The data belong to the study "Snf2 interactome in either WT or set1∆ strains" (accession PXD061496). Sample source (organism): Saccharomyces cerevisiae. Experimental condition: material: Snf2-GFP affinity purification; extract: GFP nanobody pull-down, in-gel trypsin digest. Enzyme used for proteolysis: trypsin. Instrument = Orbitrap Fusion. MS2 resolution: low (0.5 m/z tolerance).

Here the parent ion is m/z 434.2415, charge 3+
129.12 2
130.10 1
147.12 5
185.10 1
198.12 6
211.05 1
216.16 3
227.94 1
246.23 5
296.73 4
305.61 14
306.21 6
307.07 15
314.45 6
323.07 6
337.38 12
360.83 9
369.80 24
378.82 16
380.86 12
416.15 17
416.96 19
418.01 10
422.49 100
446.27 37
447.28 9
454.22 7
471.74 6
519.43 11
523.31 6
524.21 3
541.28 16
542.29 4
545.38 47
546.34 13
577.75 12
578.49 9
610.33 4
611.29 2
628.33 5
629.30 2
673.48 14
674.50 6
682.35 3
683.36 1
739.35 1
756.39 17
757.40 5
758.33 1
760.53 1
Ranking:
  KIDPSSDIANLK | toss-up
Peaks accounted for:
  147.12 y1
  305.61 b6-H2O^2
  337.38 y6^2
  380.86 y7^2
  454.22 b4
  523.31 b5-H2O
  541.28 b5
  542.29 b5 iso1
  577.75 b11^2 or y11-H2O^2
  610.33 b6-H2O
  628.33 b6
  629.30 b6 iso1
  673.48 y6
  674.50 y6 iso1